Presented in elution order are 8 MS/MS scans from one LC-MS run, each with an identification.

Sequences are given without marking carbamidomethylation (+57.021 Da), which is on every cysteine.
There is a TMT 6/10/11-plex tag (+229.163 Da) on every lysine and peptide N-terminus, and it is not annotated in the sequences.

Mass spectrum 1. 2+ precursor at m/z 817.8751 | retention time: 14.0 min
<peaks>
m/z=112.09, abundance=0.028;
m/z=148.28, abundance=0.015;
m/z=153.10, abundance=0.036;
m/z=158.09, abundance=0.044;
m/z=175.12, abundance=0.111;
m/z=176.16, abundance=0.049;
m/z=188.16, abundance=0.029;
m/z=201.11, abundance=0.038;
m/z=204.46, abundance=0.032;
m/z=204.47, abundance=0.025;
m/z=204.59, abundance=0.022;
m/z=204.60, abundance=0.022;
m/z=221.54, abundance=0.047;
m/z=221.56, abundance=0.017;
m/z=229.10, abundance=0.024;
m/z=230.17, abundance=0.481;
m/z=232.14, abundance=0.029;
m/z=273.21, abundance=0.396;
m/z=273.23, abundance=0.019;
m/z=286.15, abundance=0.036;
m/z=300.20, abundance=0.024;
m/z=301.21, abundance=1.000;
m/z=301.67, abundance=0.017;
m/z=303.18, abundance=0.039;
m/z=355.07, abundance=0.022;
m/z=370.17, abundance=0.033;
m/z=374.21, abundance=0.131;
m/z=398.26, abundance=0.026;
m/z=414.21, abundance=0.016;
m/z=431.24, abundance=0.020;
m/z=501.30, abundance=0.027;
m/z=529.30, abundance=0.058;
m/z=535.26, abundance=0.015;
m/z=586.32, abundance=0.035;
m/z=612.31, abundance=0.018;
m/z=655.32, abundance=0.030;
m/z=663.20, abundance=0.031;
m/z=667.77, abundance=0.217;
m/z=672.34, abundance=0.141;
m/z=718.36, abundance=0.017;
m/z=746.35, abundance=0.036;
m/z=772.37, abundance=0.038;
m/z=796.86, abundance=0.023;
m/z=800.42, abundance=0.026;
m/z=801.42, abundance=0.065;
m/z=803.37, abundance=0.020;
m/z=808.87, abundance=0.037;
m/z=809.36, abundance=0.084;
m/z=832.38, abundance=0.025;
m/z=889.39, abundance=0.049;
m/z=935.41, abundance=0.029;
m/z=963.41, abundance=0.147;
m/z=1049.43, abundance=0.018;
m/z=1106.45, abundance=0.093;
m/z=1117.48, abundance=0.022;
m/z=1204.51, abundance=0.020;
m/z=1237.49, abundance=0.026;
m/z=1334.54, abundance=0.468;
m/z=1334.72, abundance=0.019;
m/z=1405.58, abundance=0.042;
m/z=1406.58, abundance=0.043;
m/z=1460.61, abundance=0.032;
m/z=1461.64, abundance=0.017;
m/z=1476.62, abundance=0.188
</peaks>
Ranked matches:
1. APMGCGCPGSQAGR: near certain
PTMs: only the fixed ones
Elemental formula: C61[13C]4H108N21[15N]O21S3
Calculated monoisotopic mass: 1633.7326 Da
Order not shown by the fragments: P8-G9
Assignments:
301.21	b1
230.17	tag ion
1334.54	y13
273.21	a1
667.77	y13++
963.41	b7
672.34	y7
175.12	y1
1106.45	y11
809.36	precursor-NH3++
529.30	b3
889.39	y9
158.09	y1-NH3
303.18	y3
201.11	int(PM-CO)
808.87	precursor-H2O++
746.35	b5
286.15	y3-NH3
586.32	b4
370.17	int(PGSQ)
663.20	int(PMGCGC)
655.32	y7-NH3
935.41	a7
232.14	y2
112.09	imm R-NH3
501.30	a3
1237.49	y12
398.26	b2
832.38	y8
229.10	int(PM)
1117.48	b9
803.37	b6
431.24	y4
1204.51	b10
1049.43	y10
718.36	a5
414.21	y4-NH3

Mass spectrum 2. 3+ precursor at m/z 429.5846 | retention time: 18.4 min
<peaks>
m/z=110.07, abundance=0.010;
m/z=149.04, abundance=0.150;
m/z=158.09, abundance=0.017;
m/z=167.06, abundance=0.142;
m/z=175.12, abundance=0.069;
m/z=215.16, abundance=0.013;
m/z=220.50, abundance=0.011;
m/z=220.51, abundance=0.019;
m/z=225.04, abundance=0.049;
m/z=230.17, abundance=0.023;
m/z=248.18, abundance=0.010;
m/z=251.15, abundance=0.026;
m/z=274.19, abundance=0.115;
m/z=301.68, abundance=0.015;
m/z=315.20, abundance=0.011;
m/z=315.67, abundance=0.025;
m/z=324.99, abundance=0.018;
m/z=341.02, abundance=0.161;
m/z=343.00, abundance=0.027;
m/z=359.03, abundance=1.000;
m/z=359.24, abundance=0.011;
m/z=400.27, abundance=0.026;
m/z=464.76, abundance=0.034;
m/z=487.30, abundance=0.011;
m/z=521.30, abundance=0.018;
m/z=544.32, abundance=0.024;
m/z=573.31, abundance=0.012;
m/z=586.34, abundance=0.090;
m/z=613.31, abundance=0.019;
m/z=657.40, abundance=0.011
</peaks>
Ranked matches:
1. RDELGQLAR: very likely
PTMs: only the fixed ones
Elemental formula: C51[13C]4H96N17[15N]O17
Calculated monoisotopic mass: 1285.7305 Da
Order not shown by the fragments: R1-D2
Assignments:
175.12	y1
464.76	b6++
251.15	b2++
315.67	b3++
544.32	y5
230.17	tag ion
613.31	b3-NH3
521.30	b7++
158.09	y1-NH3
359.24	y3
657.40	y6
487.30	y4

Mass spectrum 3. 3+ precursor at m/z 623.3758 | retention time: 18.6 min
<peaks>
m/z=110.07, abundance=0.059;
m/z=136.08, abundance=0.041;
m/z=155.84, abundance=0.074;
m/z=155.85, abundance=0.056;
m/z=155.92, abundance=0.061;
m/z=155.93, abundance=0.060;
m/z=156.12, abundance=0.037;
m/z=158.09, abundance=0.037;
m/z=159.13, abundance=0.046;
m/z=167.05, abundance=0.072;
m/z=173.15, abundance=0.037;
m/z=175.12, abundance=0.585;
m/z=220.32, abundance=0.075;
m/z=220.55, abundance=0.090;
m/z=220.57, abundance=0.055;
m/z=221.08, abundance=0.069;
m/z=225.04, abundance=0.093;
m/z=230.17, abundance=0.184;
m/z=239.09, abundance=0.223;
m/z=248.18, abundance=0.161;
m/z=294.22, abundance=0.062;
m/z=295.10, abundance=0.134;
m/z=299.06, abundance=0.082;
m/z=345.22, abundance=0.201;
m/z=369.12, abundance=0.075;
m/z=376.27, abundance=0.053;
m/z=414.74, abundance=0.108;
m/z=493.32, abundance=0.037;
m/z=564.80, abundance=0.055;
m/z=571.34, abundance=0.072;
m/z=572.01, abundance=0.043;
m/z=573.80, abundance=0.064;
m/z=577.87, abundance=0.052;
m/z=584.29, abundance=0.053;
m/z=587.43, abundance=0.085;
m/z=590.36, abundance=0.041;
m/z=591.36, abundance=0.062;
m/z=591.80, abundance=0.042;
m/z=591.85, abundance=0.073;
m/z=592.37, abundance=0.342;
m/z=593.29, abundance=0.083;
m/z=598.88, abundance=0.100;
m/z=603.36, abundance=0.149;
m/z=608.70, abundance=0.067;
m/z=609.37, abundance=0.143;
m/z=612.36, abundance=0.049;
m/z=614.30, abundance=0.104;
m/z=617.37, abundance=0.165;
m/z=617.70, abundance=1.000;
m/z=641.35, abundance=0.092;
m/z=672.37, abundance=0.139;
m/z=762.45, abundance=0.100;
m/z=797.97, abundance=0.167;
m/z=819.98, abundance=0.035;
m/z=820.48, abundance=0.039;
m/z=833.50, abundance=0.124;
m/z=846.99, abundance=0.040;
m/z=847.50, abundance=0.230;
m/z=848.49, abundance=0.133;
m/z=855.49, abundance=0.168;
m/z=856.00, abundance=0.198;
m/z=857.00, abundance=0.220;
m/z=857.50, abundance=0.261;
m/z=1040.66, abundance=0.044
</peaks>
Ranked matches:
1. KPNLERPTEAVR: near certain
PTMs: only the fixed ones
Elemental formula: C76[13C]8H144N22[15N]2O23
Calculated monoisotopic mass: 1867.1045 Da
Order not shown by the fragments: P2-E5, P7-E9
Assignments:
617.70	precursor-NH3+++
175.12	y1
847.50	b11++
345.22	y3
230.17	tag ion
797.97	b10++
617.37	precursor-H2O+++
672.37	y6
414.74	y7++
598.88	b6++
762.45	b9++
641.35	y11++
587.43	b1
294.22	b1++
1040.66	b5
590.36	b6-NH3++
158.09	y1-NH3

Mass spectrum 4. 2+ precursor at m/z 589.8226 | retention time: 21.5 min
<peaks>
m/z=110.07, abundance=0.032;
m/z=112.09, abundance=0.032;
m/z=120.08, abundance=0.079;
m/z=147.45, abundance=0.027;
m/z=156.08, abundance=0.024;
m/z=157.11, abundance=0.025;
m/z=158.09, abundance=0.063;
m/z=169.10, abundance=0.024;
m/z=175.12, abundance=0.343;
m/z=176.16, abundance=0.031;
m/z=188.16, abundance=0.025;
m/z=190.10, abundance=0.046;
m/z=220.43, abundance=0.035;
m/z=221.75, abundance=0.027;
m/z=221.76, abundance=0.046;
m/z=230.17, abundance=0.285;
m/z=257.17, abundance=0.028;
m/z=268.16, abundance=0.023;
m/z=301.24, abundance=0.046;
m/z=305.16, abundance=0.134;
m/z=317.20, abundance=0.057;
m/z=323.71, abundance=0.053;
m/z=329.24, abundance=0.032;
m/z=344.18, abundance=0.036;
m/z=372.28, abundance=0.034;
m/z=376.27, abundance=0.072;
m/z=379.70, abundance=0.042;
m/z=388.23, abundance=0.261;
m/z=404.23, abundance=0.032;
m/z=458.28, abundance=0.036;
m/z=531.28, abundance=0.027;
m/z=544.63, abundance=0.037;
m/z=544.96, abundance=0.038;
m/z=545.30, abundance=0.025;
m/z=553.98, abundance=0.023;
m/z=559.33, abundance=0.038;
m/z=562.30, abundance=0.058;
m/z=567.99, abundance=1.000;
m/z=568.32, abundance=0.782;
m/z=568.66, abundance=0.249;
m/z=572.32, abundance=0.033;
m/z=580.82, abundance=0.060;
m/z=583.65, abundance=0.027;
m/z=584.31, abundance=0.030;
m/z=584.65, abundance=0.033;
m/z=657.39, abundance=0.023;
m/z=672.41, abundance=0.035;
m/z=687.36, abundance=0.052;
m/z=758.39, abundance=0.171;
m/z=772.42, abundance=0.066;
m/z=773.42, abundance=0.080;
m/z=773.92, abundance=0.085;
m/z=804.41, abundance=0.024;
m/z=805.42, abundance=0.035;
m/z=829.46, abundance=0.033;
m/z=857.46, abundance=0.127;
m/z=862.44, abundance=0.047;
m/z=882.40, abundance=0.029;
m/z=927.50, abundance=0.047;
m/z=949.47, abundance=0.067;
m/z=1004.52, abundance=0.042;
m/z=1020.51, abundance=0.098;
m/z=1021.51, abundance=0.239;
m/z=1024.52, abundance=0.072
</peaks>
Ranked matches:
1. SSGEPAVFR: near certain
PTMs: only the fixed ones
Elemental formula: C49[13C]4H84N13[15N]O16
Calculated monoisotopic mass: 1177.6294 Da
Order not shown by the fragments: G3-A6
Assignments:
175.12	y1
230.17	tag ion
758.39	b6
305.16	y2-NH3
857.46	b7
120.08	imm F
158.09	y1-NH3
580.82	precursor-H2O++
317.20	b1
862.44	y8
1004.52	b8
379.70	y7-NH3++
572.32	y5-NH3
829.46	a7
404.23	b2
112.09	imm R-NH3
157.11	y1-H2O
268.16	int(PAV)

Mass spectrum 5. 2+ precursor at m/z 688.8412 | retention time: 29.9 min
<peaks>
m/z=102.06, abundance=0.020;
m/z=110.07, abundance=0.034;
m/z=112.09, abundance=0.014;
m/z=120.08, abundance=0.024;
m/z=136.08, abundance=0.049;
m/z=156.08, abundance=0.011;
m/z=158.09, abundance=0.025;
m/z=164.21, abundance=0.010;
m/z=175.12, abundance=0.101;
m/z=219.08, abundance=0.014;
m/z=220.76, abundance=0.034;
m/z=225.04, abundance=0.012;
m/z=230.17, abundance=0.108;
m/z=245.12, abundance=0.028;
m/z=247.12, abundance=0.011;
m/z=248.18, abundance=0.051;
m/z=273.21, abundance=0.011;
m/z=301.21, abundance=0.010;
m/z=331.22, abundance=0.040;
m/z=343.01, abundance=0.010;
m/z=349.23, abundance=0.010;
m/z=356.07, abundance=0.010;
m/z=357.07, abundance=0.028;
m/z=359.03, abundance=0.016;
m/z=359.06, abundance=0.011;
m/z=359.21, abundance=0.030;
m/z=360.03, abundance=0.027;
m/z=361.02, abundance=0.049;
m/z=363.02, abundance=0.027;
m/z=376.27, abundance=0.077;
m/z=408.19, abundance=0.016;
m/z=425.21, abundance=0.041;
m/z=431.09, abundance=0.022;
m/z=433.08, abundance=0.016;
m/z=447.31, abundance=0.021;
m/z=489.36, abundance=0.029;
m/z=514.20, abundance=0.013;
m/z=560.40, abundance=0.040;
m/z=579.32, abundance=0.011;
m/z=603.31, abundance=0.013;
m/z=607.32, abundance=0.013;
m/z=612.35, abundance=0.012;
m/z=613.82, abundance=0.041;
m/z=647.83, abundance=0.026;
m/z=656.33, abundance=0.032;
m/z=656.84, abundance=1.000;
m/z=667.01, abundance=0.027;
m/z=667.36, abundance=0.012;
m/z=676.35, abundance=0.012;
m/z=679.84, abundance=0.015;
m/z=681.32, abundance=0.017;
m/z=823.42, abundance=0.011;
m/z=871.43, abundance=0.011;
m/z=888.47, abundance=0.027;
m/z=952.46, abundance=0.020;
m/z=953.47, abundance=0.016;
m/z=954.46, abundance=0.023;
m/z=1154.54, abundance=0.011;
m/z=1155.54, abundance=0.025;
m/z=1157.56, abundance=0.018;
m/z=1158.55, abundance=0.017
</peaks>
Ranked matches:
1. EM[Oxidation]GLFEYSR: near certain
PTMs: oxidation on M2
Elemental formula: C58[13C]4H94N13[15N]O19S
Calculated monoisotopic mass: 1375.6645 Da
Order not shown by the fragments: G3-L4, Y7-S8
Assignments:
656.84	precursor-CH4SO++
230.17	tag ion
175.12	y1
136.08	imm Y
425.21	y3
331.22	a1
359.21	b1
245.12	y2-NH3
158.09	y1-NH3
120.08	imm F
954.46	y8-CH4SO
102.06	imm E
952.46	b6
408.19	y3-NH3
679.84	precursor-H2O++
112.09	imm R-NH3
676.35	b4
612.35	b4-CH4SO
823.42	b5
871.43	y7

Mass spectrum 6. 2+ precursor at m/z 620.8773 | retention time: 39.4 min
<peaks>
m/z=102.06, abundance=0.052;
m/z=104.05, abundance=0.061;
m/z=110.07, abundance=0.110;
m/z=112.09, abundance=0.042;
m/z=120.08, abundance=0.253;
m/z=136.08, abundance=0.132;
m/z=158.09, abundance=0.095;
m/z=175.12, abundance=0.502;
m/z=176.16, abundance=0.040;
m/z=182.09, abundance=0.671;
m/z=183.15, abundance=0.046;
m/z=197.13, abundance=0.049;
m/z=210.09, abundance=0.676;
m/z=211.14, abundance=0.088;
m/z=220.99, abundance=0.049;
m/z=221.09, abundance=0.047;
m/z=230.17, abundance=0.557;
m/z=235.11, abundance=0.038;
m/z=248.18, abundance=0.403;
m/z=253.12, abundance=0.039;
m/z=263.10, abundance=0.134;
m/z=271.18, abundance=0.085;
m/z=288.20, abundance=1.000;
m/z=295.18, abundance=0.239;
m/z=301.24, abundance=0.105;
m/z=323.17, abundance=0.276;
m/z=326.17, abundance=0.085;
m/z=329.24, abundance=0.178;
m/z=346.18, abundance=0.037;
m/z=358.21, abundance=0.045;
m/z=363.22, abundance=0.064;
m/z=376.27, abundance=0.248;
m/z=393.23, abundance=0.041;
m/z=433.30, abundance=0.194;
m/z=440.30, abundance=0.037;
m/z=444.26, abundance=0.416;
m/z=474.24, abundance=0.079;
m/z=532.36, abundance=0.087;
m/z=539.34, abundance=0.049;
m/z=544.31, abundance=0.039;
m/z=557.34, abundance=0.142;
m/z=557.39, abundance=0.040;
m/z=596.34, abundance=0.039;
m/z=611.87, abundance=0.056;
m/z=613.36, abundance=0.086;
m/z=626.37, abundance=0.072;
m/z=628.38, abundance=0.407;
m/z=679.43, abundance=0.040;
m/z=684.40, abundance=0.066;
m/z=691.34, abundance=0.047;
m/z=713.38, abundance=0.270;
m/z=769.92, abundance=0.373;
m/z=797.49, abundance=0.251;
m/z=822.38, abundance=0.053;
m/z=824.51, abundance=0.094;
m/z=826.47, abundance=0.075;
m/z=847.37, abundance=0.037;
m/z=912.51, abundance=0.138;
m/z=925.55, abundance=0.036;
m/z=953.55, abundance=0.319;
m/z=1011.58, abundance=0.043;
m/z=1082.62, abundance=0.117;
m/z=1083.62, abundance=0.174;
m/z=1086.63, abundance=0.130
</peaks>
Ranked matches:
1. VDLAPVEIR: near certain
PTMs: only the fixed ones
Elemental formula: C53[13C]4H98N13[15N]O16
Calculated monoisotopic mass: 1239.7390 Da
Order not shown by the fragments: P5-V6
Assignments:
288.20	y2
230.17	tag ion
175.12	y1
444.26	b2
628.38	b4
953.55	b7
797.49	y7
329.24	b1
557.34	b3
912.51	y8
301.24	a1
158.09	y1-NH3
824.51	b6
613.36	y5
326.17	int(PVE)
271.18	y2-NH3
684.40	y6
611.87	precursor-H2O++
102.06	imm E
539.34	b3-H2O
112.09	imm R-NH3
596.34	y5-NH3
925.55	a7

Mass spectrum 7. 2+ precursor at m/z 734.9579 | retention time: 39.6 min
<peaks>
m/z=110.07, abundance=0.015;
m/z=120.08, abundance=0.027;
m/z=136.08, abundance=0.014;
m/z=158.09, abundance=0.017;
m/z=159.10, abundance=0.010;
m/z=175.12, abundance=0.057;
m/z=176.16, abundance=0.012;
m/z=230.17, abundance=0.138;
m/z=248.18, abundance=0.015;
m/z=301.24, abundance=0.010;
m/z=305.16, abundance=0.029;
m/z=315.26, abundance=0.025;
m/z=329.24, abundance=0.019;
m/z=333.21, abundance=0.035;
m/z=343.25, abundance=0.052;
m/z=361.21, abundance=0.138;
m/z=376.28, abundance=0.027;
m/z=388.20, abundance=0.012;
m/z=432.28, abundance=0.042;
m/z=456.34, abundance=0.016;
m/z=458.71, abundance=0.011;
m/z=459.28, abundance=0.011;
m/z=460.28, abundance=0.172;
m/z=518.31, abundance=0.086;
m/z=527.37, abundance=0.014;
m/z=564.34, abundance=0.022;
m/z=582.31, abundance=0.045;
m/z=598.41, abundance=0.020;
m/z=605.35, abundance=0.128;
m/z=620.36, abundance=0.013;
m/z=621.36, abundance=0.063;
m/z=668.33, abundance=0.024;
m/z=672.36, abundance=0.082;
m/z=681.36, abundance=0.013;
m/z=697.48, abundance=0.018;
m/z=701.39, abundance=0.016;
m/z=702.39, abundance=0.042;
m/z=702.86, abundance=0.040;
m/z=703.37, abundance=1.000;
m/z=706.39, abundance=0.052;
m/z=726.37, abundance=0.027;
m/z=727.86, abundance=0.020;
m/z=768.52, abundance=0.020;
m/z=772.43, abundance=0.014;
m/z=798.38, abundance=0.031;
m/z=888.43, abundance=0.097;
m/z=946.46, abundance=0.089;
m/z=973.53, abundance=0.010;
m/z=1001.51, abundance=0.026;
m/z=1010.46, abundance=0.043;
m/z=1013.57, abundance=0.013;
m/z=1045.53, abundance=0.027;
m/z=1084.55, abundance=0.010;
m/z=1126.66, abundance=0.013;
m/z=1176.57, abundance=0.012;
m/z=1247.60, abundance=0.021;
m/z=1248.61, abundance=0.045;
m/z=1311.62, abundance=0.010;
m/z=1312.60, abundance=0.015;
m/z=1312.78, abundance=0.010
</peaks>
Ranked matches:
1. ILAAVAHGMK: very likely
PTMs: only the fixed ones
Elemental formula: C61[13C]8H119N15[15N]2O15S
Calculated monoisotopic mass: 1467.9001 Da
Order not shown by the fragments: G8-M9
Assignments:
230.17	tag ion
343.25	b1
376.28	y1
315.26	a1
564.34	y3
768.52	b6
598.41	b4
697.48	b5
701.39	y4
456.34	b2
110.07	imm H
527.37	b3
772.43	y5
1013.57	y8
1126.66	y9

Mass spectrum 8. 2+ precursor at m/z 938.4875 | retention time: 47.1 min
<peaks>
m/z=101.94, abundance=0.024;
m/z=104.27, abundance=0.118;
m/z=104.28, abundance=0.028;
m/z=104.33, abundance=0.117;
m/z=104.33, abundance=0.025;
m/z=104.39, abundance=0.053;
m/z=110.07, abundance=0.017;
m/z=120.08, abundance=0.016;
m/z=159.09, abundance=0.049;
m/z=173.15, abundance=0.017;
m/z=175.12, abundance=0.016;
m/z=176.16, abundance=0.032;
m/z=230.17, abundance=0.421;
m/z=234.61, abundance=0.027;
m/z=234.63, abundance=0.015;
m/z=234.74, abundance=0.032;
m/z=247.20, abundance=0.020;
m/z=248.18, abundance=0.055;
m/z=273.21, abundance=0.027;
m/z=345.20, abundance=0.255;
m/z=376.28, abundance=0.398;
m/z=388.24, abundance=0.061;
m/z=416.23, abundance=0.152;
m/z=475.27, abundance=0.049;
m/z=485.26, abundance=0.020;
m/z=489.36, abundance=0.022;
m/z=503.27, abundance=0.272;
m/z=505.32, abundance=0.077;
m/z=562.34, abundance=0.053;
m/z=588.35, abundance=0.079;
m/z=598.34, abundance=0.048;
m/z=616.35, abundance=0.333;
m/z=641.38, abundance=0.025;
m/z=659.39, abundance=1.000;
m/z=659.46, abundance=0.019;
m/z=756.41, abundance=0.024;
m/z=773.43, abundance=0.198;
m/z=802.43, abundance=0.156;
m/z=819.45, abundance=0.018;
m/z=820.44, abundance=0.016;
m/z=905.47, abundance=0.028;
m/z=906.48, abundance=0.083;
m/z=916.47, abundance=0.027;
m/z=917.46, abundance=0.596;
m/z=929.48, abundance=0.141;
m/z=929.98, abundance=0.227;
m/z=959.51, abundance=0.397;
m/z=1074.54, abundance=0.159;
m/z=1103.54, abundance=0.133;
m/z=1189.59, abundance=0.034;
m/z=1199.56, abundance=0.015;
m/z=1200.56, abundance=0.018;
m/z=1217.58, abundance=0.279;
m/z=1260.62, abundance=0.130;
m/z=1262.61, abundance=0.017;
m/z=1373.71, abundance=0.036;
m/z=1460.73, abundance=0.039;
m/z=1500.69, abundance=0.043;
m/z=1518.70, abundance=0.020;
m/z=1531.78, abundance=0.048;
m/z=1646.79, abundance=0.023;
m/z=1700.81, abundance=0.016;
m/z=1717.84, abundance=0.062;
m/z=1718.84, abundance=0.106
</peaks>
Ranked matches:
1. DASLWDWNPGEK: near certain
PTMs: only the fixed ones
Elemental formula: C80[13C]8H128N18[15N]2O25
Calculated monoisotopic mass: 1874.9569 Da
Order not shown by the fragments: none
Assignments:
659.39	y4
917.46	b6
230.17	tag ion
376.28	y1
959.51	y6
616.35	b4
1217.58	b8
503.27	b3
345.20	b1
929.98	precursor-NH3++
773.43	y5
1074.54	y7
802.43	b5
416.23	b2
929.48	precursor-H2O++
1103.54	b7
1260.62	y8
588.35	a4
505.32	y2
388.24	a2
562.34	y3
475.27	a3
159.09	imm W
1531.78	y11
598.34	b4-H2O
1500.69	b11
1460.73	y10
1373.71	y9
1189.59	a8
641.38	y4-H2O
756.41	y5-NH3
485.26	b3-H2O
1200.56	b8-NH3
1199.56	b8-H2O

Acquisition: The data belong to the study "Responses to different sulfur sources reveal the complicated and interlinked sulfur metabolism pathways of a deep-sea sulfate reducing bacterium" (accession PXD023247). This one is from Oceanidesulfovibrio marinus. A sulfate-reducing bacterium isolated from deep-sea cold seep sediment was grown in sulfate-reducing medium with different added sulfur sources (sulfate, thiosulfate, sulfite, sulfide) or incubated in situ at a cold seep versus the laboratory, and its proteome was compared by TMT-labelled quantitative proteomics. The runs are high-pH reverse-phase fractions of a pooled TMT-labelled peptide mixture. Experimental condition: run type: fraction series; strain: CS1; material: cells. The proteins had been digested by trypsin. MS instrument: Q Exactive Plus | fragmentation: HCD.